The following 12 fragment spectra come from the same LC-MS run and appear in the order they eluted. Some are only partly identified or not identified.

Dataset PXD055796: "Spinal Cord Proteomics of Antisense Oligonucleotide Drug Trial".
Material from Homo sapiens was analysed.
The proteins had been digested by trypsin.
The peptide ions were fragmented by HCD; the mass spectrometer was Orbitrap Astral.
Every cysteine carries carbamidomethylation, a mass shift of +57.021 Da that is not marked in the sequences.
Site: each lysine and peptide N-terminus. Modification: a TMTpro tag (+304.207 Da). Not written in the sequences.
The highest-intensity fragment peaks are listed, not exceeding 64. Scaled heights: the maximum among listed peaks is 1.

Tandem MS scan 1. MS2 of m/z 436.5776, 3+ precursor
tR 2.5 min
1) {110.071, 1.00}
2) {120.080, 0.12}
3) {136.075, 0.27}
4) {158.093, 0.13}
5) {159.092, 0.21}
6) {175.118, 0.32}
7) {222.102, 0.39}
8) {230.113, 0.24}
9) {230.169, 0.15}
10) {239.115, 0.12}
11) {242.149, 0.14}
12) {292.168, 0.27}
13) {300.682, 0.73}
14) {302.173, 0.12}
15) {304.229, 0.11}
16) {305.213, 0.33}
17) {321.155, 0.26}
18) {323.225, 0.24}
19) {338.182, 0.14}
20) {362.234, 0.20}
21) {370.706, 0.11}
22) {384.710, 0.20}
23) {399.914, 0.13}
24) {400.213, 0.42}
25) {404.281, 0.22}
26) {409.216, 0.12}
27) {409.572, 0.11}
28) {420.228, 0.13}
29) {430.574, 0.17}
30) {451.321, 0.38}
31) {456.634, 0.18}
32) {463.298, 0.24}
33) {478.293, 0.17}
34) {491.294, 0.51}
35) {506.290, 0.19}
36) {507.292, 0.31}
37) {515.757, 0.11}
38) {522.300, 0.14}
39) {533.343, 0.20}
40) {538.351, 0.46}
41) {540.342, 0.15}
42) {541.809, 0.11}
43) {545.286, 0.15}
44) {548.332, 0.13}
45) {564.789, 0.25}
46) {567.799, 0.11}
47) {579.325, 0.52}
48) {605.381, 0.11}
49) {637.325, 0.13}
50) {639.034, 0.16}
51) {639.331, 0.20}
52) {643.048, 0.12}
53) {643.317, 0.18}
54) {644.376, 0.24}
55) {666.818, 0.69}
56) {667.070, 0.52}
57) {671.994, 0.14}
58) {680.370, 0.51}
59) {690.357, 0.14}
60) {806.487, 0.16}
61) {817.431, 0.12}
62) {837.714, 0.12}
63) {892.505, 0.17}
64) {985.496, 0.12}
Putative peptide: WHTGALYR
Conf.: very high, 99%
Other candidates: none close
Modifications: only the fixed ones
Precursor error: +0.2 ppm
Explained intensity: 40%
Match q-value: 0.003
Species: Homo sapiens
Precursor neutral mass: 1306.711 Da
Labelled peaks:
y1 175.118
y2 338.182
y4 522.300
y5 579.325
y6 680.370
y7 817.431
y7²⁺ 409.216
b1 491.294
y1-NH3 158.093
y2-NH3 321.155
y7-H2O²⁺ 400.213
b4-H2O²⁺ 384.710
b5-H2O²⁺ 420.228
a1 463.298
precursor-H2O³⁺ 430.574
internal TGA 230.113
internal GAL 242.149
imm(H) 110.071
imm(Y) 136.075
imm(W) 159.092
cleaved tag 305.213

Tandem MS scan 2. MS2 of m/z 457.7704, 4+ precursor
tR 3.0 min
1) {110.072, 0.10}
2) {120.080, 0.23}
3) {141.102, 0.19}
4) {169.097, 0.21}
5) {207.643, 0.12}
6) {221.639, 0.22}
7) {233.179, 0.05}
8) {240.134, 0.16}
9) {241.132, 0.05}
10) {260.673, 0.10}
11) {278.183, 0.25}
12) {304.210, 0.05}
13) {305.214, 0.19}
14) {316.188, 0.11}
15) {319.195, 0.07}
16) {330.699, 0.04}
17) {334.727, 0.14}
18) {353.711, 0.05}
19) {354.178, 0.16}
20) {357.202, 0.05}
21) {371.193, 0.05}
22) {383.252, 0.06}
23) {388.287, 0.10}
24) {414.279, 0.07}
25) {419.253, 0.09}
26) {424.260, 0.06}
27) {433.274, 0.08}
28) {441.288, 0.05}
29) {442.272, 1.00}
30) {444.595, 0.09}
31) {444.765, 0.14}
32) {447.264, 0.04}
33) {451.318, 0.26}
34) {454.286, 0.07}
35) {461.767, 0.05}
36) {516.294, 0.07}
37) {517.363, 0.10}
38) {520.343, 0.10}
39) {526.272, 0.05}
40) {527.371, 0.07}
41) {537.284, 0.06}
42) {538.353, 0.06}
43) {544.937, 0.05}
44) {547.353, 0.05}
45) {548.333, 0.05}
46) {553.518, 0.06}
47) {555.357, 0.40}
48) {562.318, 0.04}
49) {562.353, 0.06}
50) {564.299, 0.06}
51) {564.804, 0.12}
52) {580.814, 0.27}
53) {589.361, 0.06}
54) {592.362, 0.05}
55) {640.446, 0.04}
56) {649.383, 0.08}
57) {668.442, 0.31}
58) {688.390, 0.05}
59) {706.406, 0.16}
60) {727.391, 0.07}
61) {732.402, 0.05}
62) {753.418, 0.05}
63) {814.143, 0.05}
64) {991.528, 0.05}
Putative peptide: HLIPAANTGES[Dehydrated]K
Conf.: low, 45%
Other candidates: HLIPAANTGE[Dehydrated]SK - low, 40%
Same sequence; the site is what is uncertain.
Species: Homo sapiens
Precursor neutral mass: 1827.052 Da
Labelled peaks, taking the likeliest candidate:
y1 451.318
y2 520.343
y2²⁺ 260.673
y3 649.383
y4 706.406
y4²⁺ 353.711
y9²⁺ 580.814
b1 442.272
b1²⁺ 221.639
b2 555.357
b2²⁺ 278.183
b3 668.442
b3²⁺ 334.727
b4²⁺ 383.252
b6²⁺ 454.286
y3-H2O²⁺ 316.188
y4-H2O 688.390
a1 414.279
a3 640.446
internal PA-CO 141.102
internal PA 169.097
internal PAA 240.134
internal PAAN 354.178
imm(H) 110.072
cleaved tag 305.214

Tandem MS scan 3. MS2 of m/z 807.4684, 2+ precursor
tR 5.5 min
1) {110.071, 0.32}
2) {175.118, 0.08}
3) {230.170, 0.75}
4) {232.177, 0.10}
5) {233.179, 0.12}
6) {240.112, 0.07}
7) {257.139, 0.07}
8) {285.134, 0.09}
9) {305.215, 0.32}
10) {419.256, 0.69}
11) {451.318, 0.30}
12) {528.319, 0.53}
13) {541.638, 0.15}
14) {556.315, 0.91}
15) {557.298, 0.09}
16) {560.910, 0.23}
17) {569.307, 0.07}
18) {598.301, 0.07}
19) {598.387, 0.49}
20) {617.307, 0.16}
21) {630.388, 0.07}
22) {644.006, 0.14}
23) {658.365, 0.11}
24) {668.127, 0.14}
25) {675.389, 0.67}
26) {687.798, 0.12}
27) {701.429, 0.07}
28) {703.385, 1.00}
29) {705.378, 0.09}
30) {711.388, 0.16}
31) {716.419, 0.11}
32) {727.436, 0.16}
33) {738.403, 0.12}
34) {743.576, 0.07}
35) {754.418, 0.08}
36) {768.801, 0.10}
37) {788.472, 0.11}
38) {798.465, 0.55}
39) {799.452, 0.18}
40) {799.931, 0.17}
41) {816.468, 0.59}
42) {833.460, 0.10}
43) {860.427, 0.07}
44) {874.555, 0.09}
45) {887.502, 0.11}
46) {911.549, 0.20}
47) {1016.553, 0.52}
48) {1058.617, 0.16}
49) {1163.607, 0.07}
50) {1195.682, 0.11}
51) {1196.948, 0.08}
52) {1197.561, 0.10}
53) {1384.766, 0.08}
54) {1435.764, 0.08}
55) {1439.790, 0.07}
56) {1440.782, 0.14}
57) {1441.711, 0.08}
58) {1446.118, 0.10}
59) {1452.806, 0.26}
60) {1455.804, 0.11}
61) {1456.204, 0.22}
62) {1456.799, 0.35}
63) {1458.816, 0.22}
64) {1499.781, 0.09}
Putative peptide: NHFIAEFK
Conf.: very high, 99%
Other candidates: none close
Modifications: only the fixed ones
Precursor error: -0.0 ppm
Explained intensity: 58%
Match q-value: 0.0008
Species: Homo sapiens
Precursor neutral mass: 1612.922 Da
Labelled peaks:
y1 451.318
y2 598.387
y3 727.436
y4 798.465
y5 911.549
y6 1058.617
y7 1195.682
b1 419.256
b2 556.315
b3 703.385
b4 816.468
b5 887.502
b6 1016.553
b7 1163.607
a2 528.319
a3 675.389
a4 788.472
internal HF-CO 257.139
internal HF 285.134
imm(H) 110.071
cleaved tag 305.215

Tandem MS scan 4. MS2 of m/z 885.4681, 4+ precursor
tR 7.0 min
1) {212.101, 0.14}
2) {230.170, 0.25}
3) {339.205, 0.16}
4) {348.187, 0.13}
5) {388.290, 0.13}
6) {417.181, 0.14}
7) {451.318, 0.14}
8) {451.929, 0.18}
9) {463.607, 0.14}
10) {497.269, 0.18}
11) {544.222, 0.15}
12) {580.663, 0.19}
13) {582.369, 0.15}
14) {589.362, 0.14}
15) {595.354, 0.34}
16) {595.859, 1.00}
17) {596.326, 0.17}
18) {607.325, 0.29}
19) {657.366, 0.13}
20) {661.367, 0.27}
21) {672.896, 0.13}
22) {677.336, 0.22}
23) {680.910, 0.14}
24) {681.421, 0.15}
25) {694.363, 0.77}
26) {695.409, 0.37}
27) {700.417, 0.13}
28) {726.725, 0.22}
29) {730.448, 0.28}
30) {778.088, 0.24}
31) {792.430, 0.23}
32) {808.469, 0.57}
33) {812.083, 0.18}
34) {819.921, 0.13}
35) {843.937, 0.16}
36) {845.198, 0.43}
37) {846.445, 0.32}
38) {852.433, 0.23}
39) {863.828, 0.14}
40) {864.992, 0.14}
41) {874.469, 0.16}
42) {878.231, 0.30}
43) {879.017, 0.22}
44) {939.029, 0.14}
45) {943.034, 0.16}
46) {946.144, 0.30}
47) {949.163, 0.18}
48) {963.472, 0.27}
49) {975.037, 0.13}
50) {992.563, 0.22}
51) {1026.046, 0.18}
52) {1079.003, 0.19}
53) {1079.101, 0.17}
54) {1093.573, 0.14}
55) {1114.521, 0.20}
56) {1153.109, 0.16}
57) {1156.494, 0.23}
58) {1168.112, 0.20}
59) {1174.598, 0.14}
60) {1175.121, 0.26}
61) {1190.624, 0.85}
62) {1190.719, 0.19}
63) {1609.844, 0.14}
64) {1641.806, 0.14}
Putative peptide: ANGNPKPTVQWM[Oxidation]VNGEPLQSAPPNPNR as its M+1 isotope
Conf.: moderate, 65%
Other candidates: ANGNPKPTVQWM[Oxidation]VN[Deamidated]GEPLQSAPPNPNR - very low, 15%; ANGNPKPTVQW[Oxidation]MVNGEPLQSAPPNPNR as its M+1 isotope - very low, 10%
Species: Homo sapiens
Precursor neutral mass: 3537.843 Da (M+1 peak)
Labelled peaks, taking the likeliest candidate:
y6 694.363
y8 852.433
y10 1093.573
y11 1190.624
b4 661.367
b6 1190.719
b6²⁺ 595.859
b10²⁺ 808.469
b12²⁺ 975.037
b16²⁺ 1174.598
y6-NH3 677.336
y9-NH3 963.472
internal PLQSA 497.269

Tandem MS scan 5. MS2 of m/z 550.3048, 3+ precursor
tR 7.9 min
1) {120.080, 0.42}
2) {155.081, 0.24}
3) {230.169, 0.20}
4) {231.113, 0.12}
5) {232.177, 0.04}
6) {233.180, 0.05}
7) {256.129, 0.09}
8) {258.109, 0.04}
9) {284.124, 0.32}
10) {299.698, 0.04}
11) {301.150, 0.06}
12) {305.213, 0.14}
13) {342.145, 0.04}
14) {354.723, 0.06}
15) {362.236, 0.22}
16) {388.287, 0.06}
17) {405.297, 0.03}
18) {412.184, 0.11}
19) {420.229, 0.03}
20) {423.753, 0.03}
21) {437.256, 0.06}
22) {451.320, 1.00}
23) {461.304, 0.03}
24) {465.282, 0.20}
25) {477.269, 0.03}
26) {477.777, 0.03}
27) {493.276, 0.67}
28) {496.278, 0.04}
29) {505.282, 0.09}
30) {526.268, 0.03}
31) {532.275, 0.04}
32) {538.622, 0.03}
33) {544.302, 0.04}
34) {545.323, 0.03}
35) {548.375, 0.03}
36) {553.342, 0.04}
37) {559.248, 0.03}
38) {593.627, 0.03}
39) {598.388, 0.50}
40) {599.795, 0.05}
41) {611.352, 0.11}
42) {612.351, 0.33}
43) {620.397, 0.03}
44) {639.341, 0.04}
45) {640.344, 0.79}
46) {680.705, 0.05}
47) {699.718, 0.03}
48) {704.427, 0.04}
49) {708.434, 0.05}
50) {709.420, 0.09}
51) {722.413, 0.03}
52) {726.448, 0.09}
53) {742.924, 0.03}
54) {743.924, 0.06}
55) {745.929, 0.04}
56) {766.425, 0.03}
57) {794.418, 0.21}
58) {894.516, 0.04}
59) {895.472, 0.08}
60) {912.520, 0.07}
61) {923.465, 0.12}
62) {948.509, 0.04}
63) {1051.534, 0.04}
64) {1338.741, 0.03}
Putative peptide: GMFPGEQFK
Conf.: very high, 99%
Other candidates: none close
Modifications: only the fixed ones
Precursor error: -0.9 ppm
Explained intensity: 76%
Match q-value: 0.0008
Species: Homo sapiens
Precursor neutral mass: 1647.893 Da
Labelled peaks:
y1 451.320
y2 598.388
y2²⁺ 299.698
y3 726.448
y5 912.520
y6²⁺ 505.282
b1 362.236
b2 493.276
b3 640.344
b5 794.418
b6 923.465
y3-H2O 708.434
y3-NH3 709.420
y6-H2O²⁺ 496.278
a2 465.282
a3 612.351
a5 766.425
a6 895.472
precursor-H2O³⁺ 544.302
internal PG 155.081
internal EQ 258.109
internal PGE 284.124
internal PGEQ 412.184
internal PGEQF 559.248
imm(F) 120.080
cleaved tag 305.213

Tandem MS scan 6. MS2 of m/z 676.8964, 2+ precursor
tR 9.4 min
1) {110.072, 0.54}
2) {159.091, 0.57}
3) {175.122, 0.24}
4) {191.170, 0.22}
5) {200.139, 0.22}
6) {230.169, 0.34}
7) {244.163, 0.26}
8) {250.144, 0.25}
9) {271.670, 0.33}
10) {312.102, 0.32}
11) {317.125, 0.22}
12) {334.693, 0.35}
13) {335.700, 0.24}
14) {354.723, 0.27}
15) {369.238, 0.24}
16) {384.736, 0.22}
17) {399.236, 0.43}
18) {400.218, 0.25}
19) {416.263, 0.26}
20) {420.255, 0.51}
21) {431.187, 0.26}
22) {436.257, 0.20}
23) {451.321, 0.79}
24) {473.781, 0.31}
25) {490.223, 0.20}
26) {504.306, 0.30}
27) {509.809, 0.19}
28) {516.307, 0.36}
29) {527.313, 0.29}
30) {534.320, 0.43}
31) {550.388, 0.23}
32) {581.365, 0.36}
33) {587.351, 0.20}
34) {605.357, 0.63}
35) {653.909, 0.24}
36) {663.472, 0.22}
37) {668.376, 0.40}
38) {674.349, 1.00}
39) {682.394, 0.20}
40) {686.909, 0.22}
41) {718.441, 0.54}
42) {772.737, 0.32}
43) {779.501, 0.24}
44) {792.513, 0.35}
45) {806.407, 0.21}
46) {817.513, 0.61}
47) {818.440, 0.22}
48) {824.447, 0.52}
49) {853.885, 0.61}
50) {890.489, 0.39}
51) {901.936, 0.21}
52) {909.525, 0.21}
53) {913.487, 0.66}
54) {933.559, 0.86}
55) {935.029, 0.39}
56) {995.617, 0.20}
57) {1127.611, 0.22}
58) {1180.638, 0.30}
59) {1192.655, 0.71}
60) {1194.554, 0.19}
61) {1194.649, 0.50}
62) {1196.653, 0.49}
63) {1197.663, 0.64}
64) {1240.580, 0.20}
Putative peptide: DLYQLLQR
Conf.: low, 40%
Other candidates: none close
Precursor neutral mass: 1351.778 Da
Labelled peaks:
y1 175.122
y3 416.263
y7 933.559
b4 824.447
y3-NH3 399.236
precursor-NH3²⁺ 668.376

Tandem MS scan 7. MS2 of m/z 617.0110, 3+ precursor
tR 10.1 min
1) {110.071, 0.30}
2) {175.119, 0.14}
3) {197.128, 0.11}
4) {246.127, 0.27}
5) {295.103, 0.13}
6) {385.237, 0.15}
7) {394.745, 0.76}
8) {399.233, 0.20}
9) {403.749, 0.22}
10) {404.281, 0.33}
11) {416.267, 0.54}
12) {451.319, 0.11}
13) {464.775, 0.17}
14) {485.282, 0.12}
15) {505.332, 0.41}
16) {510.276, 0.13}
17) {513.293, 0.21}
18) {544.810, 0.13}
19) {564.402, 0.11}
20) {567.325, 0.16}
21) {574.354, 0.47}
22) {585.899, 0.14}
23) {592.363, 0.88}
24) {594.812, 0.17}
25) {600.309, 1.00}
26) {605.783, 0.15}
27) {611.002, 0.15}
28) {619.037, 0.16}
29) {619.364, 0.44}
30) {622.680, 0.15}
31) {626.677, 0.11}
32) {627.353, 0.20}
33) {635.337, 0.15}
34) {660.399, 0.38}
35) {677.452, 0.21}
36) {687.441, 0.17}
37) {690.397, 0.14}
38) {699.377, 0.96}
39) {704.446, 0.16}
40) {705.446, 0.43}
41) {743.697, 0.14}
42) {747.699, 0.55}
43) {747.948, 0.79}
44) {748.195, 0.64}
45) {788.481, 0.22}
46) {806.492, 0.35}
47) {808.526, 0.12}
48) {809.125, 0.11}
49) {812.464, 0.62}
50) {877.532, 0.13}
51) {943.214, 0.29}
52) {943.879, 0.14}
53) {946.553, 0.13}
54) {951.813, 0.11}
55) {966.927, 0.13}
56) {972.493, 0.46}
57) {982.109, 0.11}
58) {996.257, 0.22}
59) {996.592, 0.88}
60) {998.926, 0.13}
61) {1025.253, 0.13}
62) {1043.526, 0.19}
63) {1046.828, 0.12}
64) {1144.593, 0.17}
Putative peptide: VTSLTACLVDQS[Dehydrated]LR
Conf.: moderate, 80%
Other candidates: VTSLTACLVD[Dehydrated]QSLR - very low, 5%
Same sequence; the site is what is uncertain.
Species: Homo sapiens
Precursor neutral mass: 1848.011 Da
Labelled peaks, taking the likeliest candidate:
y1 175.119
y4 485.282
y5 600.309
y6 699.377
y7 812.464
y8 972.493
y9 1043.526
b1 404.281
b2 505.332
b3 592.363
b4 705.446
b5 806.492
b6 877.532
b3-H2O 574.354
b4-H2O 687.441
b5-H2O 788.481
a4 677.452
precursor-H2O³⁺ 611.002

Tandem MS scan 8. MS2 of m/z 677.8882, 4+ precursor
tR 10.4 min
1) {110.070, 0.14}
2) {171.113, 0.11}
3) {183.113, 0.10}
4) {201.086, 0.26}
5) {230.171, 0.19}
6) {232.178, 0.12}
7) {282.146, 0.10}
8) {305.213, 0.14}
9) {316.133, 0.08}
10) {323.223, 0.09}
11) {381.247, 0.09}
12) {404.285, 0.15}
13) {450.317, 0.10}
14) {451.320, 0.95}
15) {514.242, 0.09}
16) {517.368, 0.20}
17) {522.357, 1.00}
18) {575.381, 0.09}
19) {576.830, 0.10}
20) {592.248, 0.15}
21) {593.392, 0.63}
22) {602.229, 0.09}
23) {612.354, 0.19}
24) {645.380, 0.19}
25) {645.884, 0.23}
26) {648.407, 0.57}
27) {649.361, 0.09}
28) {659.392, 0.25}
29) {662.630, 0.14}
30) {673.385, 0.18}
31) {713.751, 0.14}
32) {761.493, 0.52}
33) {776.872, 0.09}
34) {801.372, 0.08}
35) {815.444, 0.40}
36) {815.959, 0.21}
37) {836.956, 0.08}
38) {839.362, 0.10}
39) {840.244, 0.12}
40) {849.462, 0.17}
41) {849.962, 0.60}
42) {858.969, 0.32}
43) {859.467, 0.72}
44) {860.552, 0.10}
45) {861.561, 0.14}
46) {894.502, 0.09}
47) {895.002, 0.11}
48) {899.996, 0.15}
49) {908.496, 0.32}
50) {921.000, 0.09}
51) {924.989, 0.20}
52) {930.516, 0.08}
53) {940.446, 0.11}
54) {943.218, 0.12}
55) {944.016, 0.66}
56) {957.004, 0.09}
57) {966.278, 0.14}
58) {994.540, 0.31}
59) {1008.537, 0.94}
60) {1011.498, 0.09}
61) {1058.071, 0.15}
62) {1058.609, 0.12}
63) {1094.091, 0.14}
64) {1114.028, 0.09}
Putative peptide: VIMIVTDGRPQDSVAEVAAK as its M+1 isotope
Conf.: very high, 99%
Other candidates: none close
Modifications: only the fixed ones
Explained intensity: 67%
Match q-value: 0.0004
Species: Homo sapiens
Precursor neutral mass: 2707.524 Da (M+1 peak)
Labelled peaks:
y1 451.320
y2 522.357
y3 593.392
b1 404.285
b2 517.368
b3 648.407
b4 761.493
b5 860.552
b9²⁺ 645.380
b12²⁺ 815.444
b13²⁺ 858.969
b14²⁺ 908.496
b15²⁺ 944.016
b16²⁺ 1008.537
b17²⁺ 1058.071
y3-H2O 575.381
b7-H2O 1058.609
b13-H2O²⁺ 849.962
b14-NH3²⁺ 899.996
precursor-NH3⁴⁺ 673.385
internal VA 171.113
internal AE 201.086
cleaved tag 305.213
b9²⁺+i 645.884
b13²⁺+i 859.467
b5+i 861.561

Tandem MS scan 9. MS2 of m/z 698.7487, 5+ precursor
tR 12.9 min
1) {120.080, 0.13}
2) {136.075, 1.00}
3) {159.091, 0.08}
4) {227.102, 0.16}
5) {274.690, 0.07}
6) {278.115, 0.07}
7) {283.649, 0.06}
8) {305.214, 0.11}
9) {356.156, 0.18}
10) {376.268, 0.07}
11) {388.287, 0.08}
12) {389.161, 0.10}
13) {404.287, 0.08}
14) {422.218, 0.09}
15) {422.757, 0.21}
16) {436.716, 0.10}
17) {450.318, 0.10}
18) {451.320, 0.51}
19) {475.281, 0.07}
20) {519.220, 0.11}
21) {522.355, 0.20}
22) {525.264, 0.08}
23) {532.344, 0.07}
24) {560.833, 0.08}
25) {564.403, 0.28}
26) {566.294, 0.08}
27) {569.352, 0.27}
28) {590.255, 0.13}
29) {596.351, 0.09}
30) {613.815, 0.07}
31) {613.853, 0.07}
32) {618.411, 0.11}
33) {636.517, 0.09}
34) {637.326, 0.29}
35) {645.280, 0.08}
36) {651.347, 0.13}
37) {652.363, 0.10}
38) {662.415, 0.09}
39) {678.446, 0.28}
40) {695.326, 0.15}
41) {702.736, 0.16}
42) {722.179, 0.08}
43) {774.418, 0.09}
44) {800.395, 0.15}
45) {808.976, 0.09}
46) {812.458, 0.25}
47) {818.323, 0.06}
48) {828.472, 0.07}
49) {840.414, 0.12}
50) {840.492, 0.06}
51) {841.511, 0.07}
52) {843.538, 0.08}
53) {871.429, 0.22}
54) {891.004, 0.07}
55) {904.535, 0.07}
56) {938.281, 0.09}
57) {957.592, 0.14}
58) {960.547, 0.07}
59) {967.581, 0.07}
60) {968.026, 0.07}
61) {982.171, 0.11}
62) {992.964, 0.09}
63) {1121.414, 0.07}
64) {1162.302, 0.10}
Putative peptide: TCAYAPSGNYVACGGLDNICSIYNLK
Conf.: high, 90%
Other candidates: none close
Modifications: only the fixed ones
Precursor error: +1.4 ppm
Explained intensity: 38%
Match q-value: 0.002
Precursor neutral mass: 3488.707 Da
Labelled peaks:
y1 451.320
y2 564.403
y3 678.446
y4 841.511
b2 566.294
b3 637.326
b4 800.395
b5 871.429
internal PSGN 356.156
internal PSGNY 519.220
imm(Y) 136.075
cleaved tag 305.214

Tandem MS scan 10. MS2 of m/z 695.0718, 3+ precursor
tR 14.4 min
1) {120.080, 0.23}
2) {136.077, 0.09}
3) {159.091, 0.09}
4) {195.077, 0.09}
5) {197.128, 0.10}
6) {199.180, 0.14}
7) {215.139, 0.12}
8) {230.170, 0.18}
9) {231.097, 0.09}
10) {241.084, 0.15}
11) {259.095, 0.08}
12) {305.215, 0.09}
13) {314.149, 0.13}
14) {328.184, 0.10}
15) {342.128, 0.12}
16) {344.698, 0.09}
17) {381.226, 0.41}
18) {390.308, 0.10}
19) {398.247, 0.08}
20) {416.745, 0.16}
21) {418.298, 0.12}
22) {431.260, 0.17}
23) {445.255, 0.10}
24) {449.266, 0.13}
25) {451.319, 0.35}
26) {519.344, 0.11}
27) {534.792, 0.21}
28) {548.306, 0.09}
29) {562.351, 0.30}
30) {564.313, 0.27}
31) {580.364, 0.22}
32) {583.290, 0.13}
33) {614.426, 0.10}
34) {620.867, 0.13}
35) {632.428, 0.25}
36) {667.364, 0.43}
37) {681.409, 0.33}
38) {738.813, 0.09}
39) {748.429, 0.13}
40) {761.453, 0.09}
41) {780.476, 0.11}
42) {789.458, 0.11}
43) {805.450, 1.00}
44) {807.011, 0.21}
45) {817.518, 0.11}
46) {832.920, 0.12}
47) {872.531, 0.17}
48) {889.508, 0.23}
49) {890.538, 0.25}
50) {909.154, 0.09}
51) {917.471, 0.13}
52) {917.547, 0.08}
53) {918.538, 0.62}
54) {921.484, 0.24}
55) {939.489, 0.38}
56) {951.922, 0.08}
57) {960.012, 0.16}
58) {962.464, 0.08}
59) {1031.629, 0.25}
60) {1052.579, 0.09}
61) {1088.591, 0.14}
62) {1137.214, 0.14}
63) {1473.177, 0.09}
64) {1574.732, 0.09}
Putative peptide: unknown
Precursor neutral mass: 2082.194 Da

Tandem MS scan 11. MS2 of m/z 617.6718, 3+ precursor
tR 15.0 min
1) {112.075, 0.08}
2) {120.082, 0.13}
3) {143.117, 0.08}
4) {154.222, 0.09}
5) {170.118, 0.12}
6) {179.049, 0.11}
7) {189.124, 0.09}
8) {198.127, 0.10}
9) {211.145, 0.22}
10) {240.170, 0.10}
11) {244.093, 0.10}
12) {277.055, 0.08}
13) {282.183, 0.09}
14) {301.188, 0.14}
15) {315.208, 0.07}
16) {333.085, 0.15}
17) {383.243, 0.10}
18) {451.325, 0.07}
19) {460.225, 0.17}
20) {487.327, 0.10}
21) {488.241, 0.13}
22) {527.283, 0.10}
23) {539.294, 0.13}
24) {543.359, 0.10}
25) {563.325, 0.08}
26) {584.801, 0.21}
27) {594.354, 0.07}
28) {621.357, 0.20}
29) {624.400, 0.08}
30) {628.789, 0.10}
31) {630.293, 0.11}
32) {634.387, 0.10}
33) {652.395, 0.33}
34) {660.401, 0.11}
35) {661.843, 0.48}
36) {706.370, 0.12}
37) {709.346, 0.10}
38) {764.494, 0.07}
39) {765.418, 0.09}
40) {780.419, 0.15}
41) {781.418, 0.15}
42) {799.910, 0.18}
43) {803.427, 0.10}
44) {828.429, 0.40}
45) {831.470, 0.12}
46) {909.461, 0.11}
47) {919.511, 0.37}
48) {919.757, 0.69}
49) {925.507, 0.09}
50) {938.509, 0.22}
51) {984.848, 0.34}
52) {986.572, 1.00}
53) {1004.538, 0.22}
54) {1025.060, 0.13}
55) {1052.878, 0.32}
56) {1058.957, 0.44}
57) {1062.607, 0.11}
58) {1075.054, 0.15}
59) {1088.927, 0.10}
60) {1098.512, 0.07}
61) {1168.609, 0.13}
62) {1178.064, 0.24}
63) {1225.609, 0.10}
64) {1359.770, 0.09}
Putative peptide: VTFLCGDAGPLAVGAV
Conf.: high, 85%
Other candidates: none close
Modifications: only the fixed ones
Precursor error: +0.2 ppm
Explained intensity: 10%
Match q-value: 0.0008
Species: Homo sapiens
Precursor neutral mass: 1849.994 Da
Labelled peaks:
y2 189.124
b3 652.395
b5 925.507
b8 1168.609
b9 1225.609
b2-H2O 487.327
b3-H2O 634.387
a3 624.400
imm(F) 120.082

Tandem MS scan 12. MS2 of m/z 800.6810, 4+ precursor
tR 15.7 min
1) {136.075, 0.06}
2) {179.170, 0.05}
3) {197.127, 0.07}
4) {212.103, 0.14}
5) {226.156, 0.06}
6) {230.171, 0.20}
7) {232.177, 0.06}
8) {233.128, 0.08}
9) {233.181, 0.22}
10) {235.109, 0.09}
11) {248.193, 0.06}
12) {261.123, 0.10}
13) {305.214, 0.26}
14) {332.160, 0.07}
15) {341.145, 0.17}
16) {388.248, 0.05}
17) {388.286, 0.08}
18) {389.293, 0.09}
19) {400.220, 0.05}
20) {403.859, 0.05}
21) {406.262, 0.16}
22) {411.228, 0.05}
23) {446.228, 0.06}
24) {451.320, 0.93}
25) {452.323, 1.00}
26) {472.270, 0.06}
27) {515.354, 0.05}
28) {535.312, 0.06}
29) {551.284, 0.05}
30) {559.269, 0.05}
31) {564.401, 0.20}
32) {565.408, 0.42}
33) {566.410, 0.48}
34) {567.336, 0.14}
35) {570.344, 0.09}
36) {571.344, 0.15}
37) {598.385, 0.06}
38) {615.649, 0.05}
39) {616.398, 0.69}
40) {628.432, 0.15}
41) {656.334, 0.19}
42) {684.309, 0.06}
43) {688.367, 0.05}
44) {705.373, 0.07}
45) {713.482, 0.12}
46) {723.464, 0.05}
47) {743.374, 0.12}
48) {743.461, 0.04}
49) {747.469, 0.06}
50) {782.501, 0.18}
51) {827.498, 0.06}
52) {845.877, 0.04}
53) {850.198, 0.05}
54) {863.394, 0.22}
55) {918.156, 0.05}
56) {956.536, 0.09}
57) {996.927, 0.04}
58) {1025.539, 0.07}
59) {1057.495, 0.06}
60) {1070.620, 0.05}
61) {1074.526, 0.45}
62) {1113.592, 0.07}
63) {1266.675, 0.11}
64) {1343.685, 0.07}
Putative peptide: TPLPNEILGPVEQYLGVPYASPPTGER as its M+1 isotope
Conf.: high, 90%
Other candidates: none close
Modifications: only the fixed ones
Explained intensity: 28%
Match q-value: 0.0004
Species: Homo sapiens
Precursor neutral mass: 3198.695 Da (M+1 peak)
Labelled peaks:
y6 656.334
y7 743.374
y10 1074.526
y13 1343.685
b1 406.262
b3 616.398
b5 827.498
b6 956.536
y10-NH3 1057.495
y21-NH3²⁺ 1113.592
b3-H2O 598.385
internal PYA 332.160
internal PNE 341.145
internal PLPNE 551.284
imm(Y) 136.075
cleaved tag 305.214